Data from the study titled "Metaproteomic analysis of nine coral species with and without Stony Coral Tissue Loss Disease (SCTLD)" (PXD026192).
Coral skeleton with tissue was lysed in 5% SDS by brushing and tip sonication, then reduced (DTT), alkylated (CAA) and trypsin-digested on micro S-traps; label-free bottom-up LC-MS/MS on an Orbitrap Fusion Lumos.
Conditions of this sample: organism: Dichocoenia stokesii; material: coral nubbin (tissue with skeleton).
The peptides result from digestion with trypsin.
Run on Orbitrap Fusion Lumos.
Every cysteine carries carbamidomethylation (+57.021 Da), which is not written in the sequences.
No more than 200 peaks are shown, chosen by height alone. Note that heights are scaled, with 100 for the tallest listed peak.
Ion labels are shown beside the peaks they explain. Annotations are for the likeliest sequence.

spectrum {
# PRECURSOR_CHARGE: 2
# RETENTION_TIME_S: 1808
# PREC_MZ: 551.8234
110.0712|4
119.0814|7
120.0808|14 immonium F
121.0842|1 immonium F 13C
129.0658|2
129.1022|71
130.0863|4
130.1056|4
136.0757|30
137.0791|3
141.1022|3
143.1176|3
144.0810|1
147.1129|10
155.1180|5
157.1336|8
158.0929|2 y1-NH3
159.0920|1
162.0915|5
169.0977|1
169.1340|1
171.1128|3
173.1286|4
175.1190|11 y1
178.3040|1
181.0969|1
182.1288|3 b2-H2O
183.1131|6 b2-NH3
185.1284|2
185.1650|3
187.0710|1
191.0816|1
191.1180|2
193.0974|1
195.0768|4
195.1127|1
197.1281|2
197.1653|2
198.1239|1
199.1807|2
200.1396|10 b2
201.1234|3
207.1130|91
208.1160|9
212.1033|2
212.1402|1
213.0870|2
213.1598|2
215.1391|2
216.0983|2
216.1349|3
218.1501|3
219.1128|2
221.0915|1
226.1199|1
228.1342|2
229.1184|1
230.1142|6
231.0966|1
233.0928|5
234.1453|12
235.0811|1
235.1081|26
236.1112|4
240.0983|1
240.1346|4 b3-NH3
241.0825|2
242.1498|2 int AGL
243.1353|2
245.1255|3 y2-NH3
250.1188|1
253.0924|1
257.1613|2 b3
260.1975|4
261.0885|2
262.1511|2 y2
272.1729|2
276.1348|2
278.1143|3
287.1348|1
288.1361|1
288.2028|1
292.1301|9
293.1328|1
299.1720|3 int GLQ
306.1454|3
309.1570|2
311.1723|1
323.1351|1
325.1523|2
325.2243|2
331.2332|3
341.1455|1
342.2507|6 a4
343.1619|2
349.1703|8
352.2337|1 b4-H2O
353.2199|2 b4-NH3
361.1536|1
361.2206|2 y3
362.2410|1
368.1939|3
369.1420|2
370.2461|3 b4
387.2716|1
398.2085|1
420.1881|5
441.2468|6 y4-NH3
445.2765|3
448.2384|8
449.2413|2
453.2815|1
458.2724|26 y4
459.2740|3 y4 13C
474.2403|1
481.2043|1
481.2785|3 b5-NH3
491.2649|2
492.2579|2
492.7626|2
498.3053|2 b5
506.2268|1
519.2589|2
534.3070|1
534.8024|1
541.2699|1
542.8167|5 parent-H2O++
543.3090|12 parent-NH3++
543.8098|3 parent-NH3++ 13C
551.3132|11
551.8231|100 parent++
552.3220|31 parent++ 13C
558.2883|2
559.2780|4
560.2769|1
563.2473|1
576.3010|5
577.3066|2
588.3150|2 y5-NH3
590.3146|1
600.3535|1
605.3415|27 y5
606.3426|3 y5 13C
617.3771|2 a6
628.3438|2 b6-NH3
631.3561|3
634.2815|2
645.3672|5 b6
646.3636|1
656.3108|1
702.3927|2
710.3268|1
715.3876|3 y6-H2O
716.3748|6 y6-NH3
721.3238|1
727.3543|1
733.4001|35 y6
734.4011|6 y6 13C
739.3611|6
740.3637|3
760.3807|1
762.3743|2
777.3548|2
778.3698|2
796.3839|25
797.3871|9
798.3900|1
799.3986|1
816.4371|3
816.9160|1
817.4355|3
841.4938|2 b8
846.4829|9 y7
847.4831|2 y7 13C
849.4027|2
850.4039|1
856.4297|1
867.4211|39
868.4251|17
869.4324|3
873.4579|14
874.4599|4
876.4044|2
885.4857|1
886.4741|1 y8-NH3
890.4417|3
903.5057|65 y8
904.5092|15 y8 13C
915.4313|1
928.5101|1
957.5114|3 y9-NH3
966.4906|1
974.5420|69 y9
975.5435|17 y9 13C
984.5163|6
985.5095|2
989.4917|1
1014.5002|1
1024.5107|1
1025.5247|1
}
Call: KAGLQFPVSR [99%]
Modifications: none
Elemental formula: C50H83N15O13
Calculated mass: 1101.6295 Da
Mass error: +2.5 ppm
Explained intensity: 44%
Bonds covered: 9 of 9
Order taken from the database: none